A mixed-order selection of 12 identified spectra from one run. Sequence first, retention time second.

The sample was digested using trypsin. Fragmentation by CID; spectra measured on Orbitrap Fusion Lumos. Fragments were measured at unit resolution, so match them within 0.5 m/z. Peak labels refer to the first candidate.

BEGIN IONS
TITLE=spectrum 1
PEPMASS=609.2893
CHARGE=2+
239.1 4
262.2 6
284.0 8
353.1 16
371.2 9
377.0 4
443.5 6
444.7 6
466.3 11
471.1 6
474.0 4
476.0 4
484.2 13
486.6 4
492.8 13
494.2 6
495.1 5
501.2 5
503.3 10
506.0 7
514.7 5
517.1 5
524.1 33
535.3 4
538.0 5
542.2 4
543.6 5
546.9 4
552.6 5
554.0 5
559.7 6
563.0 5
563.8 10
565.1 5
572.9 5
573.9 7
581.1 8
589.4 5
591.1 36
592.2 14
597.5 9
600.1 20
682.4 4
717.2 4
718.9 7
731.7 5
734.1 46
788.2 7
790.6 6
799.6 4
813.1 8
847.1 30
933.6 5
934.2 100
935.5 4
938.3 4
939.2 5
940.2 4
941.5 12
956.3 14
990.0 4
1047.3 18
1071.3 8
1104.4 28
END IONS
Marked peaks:
y3: 377.0
y4: 506.0
y5: 734.1
y6: 847.1
y7: 934.2
y8: 1047.3
y8^2: 524.1
y9: 1104.4
y9^2: 552.6
b3: 284.0
b4: 371.2
b5: 484.2
b8: 956.3
b9: 1071.3
b4-H2O: 353.1
b5-H2O: 466.3
b8-H2O: 938.3
p-H2O^2: 600.1
Peptide: IGISIC[Nethylmaleimide]EDDK
Chance of being right: 0.99
Retention time: 58.8 min

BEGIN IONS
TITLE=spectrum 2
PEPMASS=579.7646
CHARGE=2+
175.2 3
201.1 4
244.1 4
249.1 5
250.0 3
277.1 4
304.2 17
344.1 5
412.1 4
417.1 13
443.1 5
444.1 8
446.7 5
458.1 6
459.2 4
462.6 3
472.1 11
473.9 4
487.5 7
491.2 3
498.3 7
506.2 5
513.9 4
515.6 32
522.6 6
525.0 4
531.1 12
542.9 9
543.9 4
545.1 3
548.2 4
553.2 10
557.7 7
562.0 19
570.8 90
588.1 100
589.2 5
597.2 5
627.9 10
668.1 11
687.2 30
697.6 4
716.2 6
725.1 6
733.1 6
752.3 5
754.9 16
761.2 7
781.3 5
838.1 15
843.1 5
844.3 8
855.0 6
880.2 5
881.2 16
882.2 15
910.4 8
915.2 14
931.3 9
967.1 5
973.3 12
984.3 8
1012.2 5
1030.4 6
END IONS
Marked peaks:
y2: 304.2
y3: 417.1
y4: 531.1
y5: 588.1
y6: 687.2
y7: 915.2
y8: 1030.4
y8^2: 515.6
b3: 244.1
b4: 472.1
b6: 627.9
b9: 984.3
y8-H2O: 1012.2
b5-H2O: 553.2
b7-NH3: 725.1
b8-NH3: 838.1
b9-NH3: 967.1
a4: 444.1
p-H2O^2: 570.8
y5 isotope: 589.2
Peptide: GADC[Nethylmaleimide]VGNIER
Chance of being right: 0.99
Retention time: 27.0 min

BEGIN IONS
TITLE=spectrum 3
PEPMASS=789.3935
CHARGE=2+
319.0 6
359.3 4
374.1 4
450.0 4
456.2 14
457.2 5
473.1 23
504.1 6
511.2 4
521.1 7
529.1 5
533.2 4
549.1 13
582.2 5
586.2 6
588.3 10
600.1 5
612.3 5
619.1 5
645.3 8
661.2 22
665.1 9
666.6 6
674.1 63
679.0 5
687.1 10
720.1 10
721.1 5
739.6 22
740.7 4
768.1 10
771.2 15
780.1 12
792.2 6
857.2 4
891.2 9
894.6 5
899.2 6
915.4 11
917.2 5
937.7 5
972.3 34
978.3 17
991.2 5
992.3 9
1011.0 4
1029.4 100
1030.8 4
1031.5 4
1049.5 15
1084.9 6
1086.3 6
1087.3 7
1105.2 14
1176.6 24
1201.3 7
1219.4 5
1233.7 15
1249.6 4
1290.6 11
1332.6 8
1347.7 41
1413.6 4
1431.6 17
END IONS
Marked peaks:
y3: 359.3
y4: 473.1
y5: 586.2
y6: 687.1
y7: 915.4
y8: 972.3
y9: 1029.4
y10: 1176.6
y11: 1233.7
y12: 1290.6
y13: 1347.7
y13^2: 674.1
b6: 549.1
b9: 891.2
b10: 992.3
b11: 1105.2
b12: 1219.4
b13: 1332.6
b14: 1431.6
y4-NH3: 456.2
b7-H2O: 588.3
b11-H2O: 1087.3
b12-H2O: 1201.3
b14-H2O: 1413.6
a5: 374.1
a6: 521.1
p-H2O^2: 780.1
y4-NH3 isotope: 457.2
Peptide: VMGGGFGGC[Nethylmaleimide]TINLVK
Chance of being right: 0.99
Retention time: 90.6 min

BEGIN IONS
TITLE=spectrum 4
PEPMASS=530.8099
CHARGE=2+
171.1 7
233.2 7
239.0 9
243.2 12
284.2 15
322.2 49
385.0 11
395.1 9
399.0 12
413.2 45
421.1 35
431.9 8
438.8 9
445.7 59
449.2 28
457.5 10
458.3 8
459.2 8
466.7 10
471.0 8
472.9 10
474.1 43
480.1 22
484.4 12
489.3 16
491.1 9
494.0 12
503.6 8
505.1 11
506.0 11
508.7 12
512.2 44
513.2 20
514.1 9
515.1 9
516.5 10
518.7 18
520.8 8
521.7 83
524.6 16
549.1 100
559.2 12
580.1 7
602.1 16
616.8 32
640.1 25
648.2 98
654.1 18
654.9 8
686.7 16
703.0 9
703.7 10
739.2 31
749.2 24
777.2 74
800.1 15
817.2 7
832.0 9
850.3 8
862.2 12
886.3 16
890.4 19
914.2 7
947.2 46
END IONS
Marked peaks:
y2: 322.2
y3: 421.1
y4: 549.1
y5: 648.2
y6: 777.2
y7: 890.4
y7^2: 445.7
y8: 947.2
y8^2: 474.1
b2: 171.1
b3: 284.2
b4: 413.2
b5: 512.2
b6: 640.1
b7: 739.2
b8: 886.3
b4-H2O: 395.1
p-H2O^2: 521.7
b5 isotope: 513.2
Peptide: LGLEVQVFR
Chance of being right: 0.99
Retention time: 73.1 min

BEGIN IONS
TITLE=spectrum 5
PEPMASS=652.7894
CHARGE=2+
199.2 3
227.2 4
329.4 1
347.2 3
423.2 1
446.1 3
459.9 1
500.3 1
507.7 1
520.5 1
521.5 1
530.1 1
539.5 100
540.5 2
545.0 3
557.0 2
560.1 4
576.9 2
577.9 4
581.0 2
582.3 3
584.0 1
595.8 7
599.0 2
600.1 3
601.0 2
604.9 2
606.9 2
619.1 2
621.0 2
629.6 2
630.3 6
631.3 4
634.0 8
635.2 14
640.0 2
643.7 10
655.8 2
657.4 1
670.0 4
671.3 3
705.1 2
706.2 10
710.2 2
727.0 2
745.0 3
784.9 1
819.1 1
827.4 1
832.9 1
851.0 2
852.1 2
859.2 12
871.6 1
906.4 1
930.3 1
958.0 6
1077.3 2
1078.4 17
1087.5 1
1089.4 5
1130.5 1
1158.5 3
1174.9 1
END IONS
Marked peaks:
y6: 560.1
y10: 1089.4
y11^2: 595.8
b3: 347.2
b6: 745.0
b6-H2O: 727.0
y8 or b8: 859.2
p-H2O^2: 643.7
Peptide: NTMVC[Nethylmaleimide]AGGDGVR
Chance of being right: 0.99
Retention time: 25.7 min

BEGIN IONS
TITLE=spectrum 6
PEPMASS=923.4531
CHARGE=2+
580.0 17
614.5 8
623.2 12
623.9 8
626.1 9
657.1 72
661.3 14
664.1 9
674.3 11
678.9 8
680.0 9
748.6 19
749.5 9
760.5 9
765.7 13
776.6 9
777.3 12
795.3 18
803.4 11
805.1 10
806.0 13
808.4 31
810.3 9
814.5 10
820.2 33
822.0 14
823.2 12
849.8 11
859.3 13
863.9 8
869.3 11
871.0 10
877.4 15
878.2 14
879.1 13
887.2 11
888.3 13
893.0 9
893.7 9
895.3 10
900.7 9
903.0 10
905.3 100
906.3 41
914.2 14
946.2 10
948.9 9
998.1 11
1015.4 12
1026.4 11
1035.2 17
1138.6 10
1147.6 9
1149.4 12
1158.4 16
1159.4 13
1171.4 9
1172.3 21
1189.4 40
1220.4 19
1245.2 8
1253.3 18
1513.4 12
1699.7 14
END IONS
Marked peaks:
y6: 657.1
y7: 820.2
y9: 1035.2
y10: 1149.4
y11: 1220.4
b5: 626.1
b9: 1026.4
b10: 1189.4
b15: 1699.7
b10-H2O: 1171.4
b10-NH3: 1172.3
p-H2O^2: 914.2
Peptide: TTLFYANSQYPDQAVK
Chance of being right: 0.99
Retention time: 57.0 min

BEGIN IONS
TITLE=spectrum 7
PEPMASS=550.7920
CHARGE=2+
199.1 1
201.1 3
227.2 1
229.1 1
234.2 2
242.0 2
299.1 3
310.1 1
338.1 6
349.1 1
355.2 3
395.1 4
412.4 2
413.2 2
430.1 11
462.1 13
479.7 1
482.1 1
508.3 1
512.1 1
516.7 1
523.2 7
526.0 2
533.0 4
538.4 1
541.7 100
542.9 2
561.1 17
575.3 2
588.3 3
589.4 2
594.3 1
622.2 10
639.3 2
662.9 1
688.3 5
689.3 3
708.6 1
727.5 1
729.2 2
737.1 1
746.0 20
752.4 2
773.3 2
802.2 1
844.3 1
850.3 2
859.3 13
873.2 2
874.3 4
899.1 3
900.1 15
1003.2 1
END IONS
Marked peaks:
y3: 462.1
y4: 561.1
y6: 746.0
y7: 859.3
y7^2: 430.1
b3: 355.2
b3-NH3: 338.1
b4-NH3: 395.1
b5-NH3: 523.2
b6-NH3: 622.2
p-H2O^2: 541.7
Peptide: QLLGQVC[Nethylmaleimide]SK
Chance of being right: 0.99
Retention time: 38.6 min

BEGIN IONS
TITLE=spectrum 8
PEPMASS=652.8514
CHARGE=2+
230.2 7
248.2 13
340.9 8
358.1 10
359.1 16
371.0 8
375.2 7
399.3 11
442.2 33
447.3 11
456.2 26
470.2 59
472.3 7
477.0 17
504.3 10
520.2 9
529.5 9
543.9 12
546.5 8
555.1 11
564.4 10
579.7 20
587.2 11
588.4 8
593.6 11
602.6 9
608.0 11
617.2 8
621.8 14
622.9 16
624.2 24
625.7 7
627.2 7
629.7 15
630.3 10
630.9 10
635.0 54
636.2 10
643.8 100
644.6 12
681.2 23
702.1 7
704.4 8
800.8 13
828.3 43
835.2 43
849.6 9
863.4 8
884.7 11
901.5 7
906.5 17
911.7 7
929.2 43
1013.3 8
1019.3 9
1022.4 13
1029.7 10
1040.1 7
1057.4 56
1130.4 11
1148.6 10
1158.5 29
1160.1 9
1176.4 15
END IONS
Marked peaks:
y2: 248.2
y4: 477.0
y5: 624.2
y7: 835.2
y8: 906.5
y9: 1019.3
y10: 1148.6
b3: 399.3
b4: 470.2
b6: 681.2
b7: 828.3
b8: 929.2
b9: 1057.4
b10: 1158.5
y3-H2O: 358.1
y3-NH3: 359.1
a3: 371.0
a4: 442.2
a8: 901.5
p-H2O^2: 643.8
Peptide: RELAPNFTQTK
Chance of being right: 0.99
Retention time: 14.8 min

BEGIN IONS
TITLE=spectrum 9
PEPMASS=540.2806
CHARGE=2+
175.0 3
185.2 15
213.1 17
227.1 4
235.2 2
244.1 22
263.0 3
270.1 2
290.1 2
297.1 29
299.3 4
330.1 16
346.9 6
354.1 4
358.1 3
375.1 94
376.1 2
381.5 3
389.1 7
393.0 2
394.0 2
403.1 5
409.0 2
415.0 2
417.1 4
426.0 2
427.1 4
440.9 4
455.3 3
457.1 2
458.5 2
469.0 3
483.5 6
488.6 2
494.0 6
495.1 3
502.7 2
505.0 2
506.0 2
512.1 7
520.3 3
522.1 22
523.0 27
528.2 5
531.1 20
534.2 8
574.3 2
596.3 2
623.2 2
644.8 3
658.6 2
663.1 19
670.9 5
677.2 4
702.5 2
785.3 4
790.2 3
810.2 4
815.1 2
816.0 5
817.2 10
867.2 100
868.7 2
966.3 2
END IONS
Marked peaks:
y1: 175.0
y2: 290.1
y3: 403.1
y4: 534.2
y5: 663.1
y7: 867.2
y8: 966.3
b2: 213.1
b3: 270.1
b4: 417.1
b6: 677.2
b7: 790.2
b5-H2O: 528.2
a2: 185.2
a4: 389.1
p-H2O^2: 531.1
Peptide: LVGFEMIDR
Chance of being right: 0.99
Retention time: 66.3 min

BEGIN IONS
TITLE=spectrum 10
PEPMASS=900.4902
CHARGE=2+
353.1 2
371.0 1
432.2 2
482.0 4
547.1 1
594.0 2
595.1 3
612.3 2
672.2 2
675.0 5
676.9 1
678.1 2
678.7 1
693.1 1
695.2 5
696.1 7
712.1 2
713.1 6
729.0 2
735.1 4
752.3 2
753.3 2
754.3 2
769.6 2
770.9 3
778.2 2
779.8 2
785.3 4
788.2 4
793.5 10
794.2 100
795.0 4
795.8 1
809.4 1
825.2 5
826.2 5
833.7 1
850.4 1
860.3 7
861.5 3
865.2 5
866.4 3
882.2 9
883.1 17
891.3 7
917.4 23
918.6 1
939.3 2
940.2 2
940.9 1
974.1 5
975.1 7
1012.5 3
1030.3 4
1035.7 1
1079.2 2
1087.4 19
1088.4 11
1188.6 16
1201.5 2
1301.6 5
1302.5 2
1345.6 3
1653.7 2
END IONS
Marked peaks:
y6: 675.0
y7: 788.2
y8: 917.4
y9: 1030.3
y10: 1087.4
y11: 1188.6
y12: 1301.6
b5: 612.3
b6: 713.1
b8: 883.1
b4-NH3: 482.0
b5-NH3: 595.1
b6-H2O: 695.2
b6-NH3: 696.1
b8-H2O: 865.2
p-H2O^2: 891.3
b8-H2O isotope: 866.4
y10 isotope: 1088.4
y12 isotope: 1302.5
Peptide: QIQELTGIEINETALK
Chance of being right: 0.99
Retention time: 82.5 min

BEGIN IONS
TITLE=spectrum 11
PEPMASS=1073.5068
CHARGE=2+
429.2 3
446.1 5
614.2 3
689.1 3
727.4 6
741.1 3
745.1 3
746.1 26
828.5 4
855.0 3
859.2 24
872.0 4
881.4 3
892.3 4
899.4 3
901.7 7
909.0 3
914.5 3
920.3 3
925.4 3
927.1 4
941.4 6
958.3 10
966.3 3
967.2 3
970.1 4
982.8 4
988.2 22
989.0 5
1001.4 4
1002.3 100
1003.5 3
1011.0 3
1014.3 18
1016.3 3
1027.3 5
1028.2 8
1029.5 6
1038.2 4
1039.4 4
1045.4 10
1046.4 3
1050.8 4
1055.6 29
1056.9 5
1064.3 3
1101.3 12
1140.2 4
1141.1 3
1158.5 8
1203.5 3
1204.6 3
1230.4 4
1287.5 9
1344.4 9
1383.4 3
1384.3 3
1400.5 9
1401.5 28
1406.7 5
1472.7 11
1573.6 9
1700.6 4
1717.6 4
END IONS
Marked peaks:
y3: 446.1
y5: 689.1
y6: 746.1
y7: 859.2
y8: 988.2
y9: 1101.3
y10: 1230.4
y11: 1344.4
y12: 1401.5
y13: 1472.7
y14: 1573.6
b7: 745.1
b10: 1045.4
b11: 1158.5
b12: 1287.5
b13: 1400.5
b16: 1700.6
y3-NH3: 429.2
y17-H2O^2: 958.3
b9-NH3: 899.4
b10-H2O: 1027.3
b10-NH3: 1028.2
y8 isotope: 989.0
b10 isotope: 1046.4
Peptide: LVMTQTAGNEIELGNEAC[Nethylmaleimide]K
Chance of being right: 0.99
Retention time: 73.6 min

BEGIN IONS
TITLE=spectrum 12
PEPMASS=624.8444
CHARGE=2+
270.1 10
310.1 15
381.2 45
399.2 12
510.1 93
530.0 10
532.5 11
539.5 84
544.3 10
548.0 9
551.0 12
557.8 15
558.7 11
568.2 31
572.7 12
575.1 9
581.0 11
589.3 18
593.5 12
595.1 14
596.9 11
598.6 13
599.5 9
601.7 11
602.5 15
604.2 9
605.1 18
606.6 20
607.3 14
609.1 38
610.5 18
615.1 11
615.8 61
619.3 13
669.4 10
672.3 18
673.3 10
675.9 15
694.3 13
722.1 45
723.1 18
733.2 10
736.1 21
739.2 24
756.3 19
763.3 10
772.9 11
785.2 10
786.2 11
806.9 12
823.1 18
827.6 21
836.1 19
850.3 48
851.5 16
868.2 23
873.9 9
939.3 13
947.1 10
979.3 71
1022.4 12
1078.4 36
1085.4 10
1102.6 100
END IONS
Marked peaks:
y2: 310.1
y3: 381.2
y4: 510.1
y6: 736.1
y7: 850.3
y8: 979.3
y9: 1078.4
y9^2: 539.5
b3: 270.1
b4: 399.2
b7: 739.2
b8: 868.2
b9: 939.3
b10: 1102.6
y5-H2O: 605.1
b10-NH3: 1085.4
p-H2O^2: 615.8
Peptide: GIVENLLEAYK
Chance of being right: 0.99
Retention time: 91.7 min